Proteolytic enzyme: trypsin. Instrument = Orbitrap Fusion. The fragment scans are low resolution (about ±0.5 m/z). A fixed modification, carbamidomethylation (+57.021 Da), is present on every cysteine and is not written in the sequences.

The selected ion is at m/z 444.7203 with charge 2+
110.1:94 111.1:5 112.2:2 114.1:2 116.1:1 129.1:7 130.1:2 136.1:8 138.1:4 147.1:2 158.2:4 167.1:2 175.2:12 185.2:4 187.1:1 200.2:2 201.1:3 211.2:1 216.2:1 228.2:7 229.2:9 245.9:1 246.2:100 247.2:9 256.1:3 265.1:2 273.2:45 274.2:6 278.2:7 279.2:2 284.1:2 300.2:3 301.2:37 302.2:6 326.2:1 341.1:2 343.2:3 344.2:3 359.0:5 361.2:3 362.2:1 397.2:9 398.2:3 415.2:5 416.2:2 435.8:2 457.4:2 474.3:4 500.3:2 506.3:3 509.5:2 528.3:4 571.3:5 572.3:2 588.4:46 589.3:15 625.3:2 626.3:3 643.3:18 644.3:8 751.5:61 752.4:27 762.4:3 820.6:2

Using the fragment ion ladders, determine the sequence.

The precursor, m/z 444.7203 with charge state 2+, has neutral mass 887.426 Da.

y series, read from the C-terminus, starting from water plus a proton (19.018):
y1 175.2: +156.2 = R
y2 246.2: +71.0 = A
y3 361.2: +115.0 = D
y4 474.3: +113.1 = L/I
y5 588.4: +114.1 = N
y6 751.5: +163.1 = Y
MH+ exceeds the last y ion by 136.9, corresponding to H

From the N-terminus, the b series, with one proton (1.007) as its origin:
b2 301.2: +300.2 = tentatively H + Y, or N + W, order unknown
b3 415.2: +114.0 = N
b4 528.3: +113.1 = L/I
b5 643.3: +115.0 = D
Difference between MH+ less water and the last b ion: 227.1 = tentatively A + R, or K/Q + V, or L/I + N, order unknown

The match is the peptide HYNIDAR. Its calculated mass is 887.425 Da. Telling L from I takes more than these masses.

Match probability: 99%
Assignments: 175.2 y1 | 246.2 y2 | 361.2 y3 | 474.3 y4 | 588.4 y5 | 751.5 y6 | 301.2 b2 | 415.2 b3 | 528.3 b4 | 643.3 b5 | 158.2 y1-NH3 | 228.2 y2-H2O | 229.2 y2-NH3 | 343.2 y3-H2O | 344.2 y3-NH3 | 571.3 y5-NH3 | 397.2 b3-H2O | 626.3 b5-NH3 | 273.2 a2 | 500.3 a4 | 435.8 parent-H2O++ | 136.1 Imm-Y | 572.3 y5-NH3 iso1 | 589.3 y5 iso1 | 644.3 b5 iso1 | 752.4 y6 iso1